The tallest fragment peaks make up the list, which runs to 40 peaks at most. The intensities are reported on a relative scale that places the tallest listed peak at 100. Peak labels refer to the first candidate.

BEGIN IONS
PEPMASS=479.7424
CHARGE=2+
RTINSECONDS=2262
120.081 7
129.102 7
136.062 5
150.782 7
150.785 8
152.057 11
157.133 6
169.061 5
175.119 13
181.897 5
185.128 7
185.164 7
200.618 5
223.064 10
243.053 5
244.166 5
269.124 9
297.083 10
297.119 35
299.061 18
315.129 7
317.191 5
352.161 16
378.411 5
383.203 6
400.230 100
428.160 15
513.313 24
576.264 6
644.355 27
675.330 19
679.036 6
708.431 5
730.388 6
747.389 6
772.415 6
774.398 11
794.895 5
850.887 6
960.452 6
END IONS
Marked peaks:
400.23  y3
297.12  b4-H2O
644.36  y5
513.31  y4
428.16  b5-H2O
175.12  y1
315.13  b4
383.20  y3-NH3
772.42  y7
169.06  b2-H2O
Top hit: EGGAMIPQR
P(correct): 0.99
Monoisotopic mass: 957.4702 Da
Intensity explained: 50%
Bond coverage: 5 of 8
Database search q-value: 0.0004

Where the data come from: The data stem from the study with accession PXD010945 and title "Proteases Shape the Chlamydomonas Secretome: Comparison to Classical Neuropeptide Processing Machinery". Biological source: Chlamydomonas reinhardtii. Soluble mating secretome separated by SDS-PAGE, gel slices in-gel digested with trypsin; nanoUPLC C18 reversed-phase, 3-35% acetonitrile gradient, Orbitrap Fusion DDA; Mascot search. Conditions of this sample: material: soluble secretome of mating gametes; extract: SDS-PAGE gel slice, tryptic digest. The digestion used trypsin. The instrument in this experiment was Orbitrap Fusion.